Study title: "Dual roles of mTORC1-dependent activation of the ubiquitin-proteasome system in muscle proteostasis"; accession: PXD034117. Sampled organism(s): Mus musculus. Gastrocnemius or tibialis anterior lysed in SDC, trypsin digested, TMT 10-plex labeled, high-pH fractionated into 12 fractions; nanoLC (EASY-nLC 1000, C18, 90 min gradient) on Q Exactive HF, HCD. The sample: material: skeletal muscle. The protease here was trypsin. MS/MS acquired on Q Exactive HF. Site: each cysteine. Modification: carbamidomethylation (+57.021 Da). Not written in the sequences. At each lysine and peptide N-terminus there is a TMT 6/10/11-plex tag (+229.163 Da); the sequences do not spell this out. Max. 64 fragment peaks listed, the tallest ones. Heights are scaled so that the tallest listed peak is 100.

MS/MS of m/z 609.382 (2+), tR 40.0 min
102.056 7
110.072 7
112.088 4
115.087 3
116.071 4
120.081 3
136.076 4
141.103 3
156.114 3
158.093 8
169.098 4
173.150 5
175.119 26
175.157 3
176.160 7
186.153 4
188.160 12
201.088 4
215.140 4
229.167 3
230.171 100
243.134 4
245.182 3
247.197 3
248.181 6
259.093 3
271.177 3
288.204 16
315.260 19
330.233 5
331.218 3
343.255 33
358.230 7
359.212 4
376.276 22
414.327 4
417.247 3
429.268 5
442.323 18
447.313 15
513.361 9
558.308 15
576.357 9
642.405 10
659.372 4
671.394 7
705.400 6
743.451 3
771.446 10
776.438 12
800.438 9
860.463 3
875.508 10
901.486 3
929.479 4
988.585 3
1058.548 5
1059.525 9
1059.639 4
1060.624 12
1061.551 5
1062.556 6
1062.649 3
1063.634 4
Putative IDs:
1) LVAEEAK | 99%
PTMs: only the fixed ones
Formula: C49[13C]8H98N10[15N]2O16
Matched intensity: 51%
Cleavages seen: 6 of 6
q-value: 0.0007
Source protein: Induced myeloid leukemia cell differentiation protein Mcl-1 homolog (Mcl1, P97287)
Measured neutral mass: 1216.749 Da
Peak assignments:
102.056 7 E immonium
110.072 7 none
112.088 4 none
115.087 3 none
116.071 4 none
120.081 3 none
136.076 4 none
141.103 3 none
156.114 3 none
158.093 8 none
169.098 4 none
173.150 5 none
175.119 26 none
175.157 3 none
176.160 7 none
186.153 4 none
188.160 12 none
201.088 4 none
215.140 4 none
229.167 3 none
230.171 100 whole tag
243.134 4 none
245.182 3 none
247.197 3 none
248.181 6 none
259.093 3 none
271.177 3 none
288.204 16 none
315.260 19 a1
330.233 5 none
331.218 3 none
343.255 33 b1
358.230 7 none
359.212 4 none
376.276 22 y1
414.327 4 a2
417.247 3 none
429.268 5 none
442.323 18 b2
447.313 15 y2
513.361 9 b3
558.308 15 none
576.357 9 y3
642.405 10 b4
659.372 4 none
671.394 7 none
705.400 6 y4
743.451 3 a5
771.446 10 b5
776.438 12 y5
800.438 9 none
860.463 3 none
875.508 10 y6
901.486 3 none
929.479 4 none
988.585 3 none
1058.548 5 none
1059.525 9 none
1059.639 4 none
1060.624 12 none
1061.551 5 none
1062.556 6 none
1062.649 3 none
1063.634 4 none